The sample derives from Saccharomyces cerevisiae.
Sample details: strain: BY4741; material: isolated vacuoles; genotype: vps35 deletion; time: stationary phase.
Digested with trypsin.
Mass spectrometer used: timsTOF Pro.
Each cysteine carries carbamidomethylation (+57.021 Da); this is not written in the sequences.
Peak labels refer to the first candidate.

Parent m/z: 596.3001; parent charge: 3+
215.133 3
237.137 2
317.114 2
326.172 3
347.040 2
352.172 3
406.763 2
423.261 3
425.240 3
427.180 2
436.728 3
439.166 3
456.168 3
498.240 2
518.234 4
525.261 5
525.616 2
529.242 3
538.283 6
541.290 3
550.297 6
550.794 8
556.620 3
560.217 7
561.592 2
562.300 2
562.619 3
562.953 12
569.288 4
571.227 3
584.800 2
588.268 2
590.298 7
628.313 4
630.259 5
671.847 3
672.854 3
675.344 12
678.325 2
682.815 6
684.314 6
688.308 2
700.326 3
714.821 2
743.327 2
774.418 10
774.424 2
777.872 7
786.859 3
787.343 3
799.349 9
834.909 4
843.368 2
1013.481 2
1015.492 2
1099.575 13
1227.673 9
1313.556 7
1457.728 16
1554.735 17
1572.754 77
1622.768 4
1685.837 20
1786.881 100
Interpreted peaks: y3+ +YIK 423.261, y4+ +D 538.283, y5+ +H 675.344, y6+ +V 774.418, y9+ +PLD 1099.575, y9++ 550.297, y10+ +K 1227.673, y11++ +D 671.847, y12+ +D 1457.728, y13+ +D 1572.754, y14+ +L 1685.837, y14+++ 562.619, b5+ 560.217, b6+ +K 688.308, b9+ +PLD 1013.481, b12++ +VHD 682.815, y9-H2O++ 541.290, y13-H2O+ 1554.735, y13-H2O++ 777.872, y14-NH3++ 834.909, b4-H2O+ 427.180, b9-H2O++ 498.240, b14-H2O+ 1622.768, parent-H2O+++ 590.298, parent+ 1786.881, internal PLD 326.172, internal PLDV 425.240, internal HDYI 529.242, internal PLDVH 562.300
Proposed sequence: TLDDDKPLDVHDYIK 99%
Elemental formula: C79H123N19O28; Theoretical neutral mass: 1785.8785 Da; Precursor error: -0.0 ppm; Explained intensity: 74%; Bond coverage: 10 of 14; Protein match: UBX domain-containing protein 7 (UBX7, P38349); Location: 193-207; Stretches of unproven order: P7-D9, Y13-K15